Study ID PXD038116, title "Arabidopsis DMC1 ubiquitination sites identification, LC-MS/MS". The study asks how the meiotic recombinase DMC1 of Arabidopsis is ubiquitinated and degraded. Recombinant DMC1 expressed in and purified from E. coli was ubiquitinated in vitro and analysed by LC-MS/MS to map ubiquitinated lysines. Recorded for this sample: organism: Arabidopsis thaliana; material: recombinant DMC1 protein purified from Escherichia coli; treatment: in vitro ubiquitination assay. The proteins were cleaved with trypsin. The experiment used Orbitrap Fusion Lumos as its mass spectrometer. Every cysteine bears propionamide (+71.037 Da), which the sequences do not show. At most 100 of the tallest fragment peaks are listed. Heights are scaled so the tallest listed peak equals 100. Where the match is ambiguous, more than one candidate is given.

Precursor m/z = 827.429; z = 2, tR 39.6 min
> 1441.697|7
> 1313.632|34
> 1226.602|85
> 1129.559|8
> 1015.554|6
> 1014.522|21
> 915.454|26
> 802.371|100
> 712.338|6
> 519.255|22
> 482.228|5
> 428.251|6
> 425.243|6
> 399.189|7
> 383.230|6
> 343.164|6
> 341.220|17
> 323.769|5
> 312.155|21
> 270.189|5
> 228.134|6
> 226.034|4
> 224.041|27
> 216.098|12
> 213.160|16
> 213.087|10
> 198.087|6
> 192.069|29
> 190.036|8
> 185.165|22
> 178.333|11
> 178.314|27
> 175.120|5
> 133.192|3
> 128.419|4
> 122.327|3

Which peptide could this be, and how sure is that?
IVQSPDVIPADSEAGR, 99%

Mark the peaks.
y1 = 175.120, y5 = 519.255, y8 = 802.371, y9 = 915.454, y10 = 1014.522, y11 = 1129.559, y12 = 1226.602, y13 = 1313.632, y14 = 1441.697, b2 = 213.160, b3 = 341.220, b4 = 428.251, a2 = 185.165, int. QS-H2O = 198.087, int. PD = 213.087, int. QS = 216.098, int. VQ = 228.134, int. PDV = 312.155, int. SPDV = 399.189, int. PDVI = 425.243

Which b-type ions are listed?
b2, b3 and b4.

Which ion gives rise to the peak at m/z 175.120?
mz=175.120; ion=y1; description=the last residue (R), charge 1+

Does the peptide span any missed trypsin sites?
No missed cleavages.